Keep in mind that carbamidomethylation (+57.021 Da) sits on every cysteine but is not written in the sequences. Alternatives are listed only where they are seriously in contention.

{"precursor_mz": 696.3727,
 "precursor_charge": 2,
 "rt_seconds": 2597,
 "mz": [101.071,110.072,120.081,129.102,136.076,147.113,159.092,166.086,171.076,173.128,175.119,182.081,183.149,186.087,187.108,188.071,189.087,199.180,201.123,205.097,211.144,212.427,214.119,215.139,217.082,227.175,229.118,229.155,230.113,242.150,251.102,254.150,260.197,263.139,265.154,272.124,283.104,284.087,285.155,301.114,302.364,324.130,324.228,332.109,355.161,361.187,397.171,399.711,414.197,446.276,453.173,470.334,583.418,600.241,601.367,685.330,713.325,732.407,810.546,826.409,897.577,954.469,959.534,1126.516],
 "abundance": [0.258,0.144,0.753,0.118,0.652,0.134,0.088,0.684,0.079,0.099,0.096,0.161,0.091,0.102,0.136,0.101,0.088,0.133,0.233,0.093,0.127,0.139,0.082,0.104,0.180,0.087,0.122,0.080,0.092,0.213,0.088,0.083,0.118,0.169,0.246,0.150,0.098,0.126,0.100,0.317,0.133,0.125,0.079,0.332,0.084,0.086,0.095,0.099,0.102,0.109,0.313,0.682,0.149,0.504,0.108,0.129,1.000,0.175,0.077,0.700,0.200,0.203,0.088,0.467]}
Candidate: TDDYSNIIPLLK
Est. probability: 99%
Could also be: none
PTMs: none; Calculated mass: 1390.7344 Da; Precursor mass error: -2.5 ppm; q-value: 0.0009; Cleavage: one end was not made by the enzyme
What each peak is: y1-H2O (129.102), immonium Y (136.076), y1 (147.113), a2 (189.087), b2 (217.082), y2 (260.197), internal IIP (324.228), b3 (332.109), y4 (470.334), y5 (583.418), y7 (810.546), y8 (897.577)

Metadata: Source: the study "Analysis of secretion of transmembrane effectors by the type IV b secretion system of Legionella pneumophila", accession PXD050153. The sample derives from Legionella pneumophila. Proteins were proteolysed with trypsin. Run on Q Exactive, fragmented with HCD.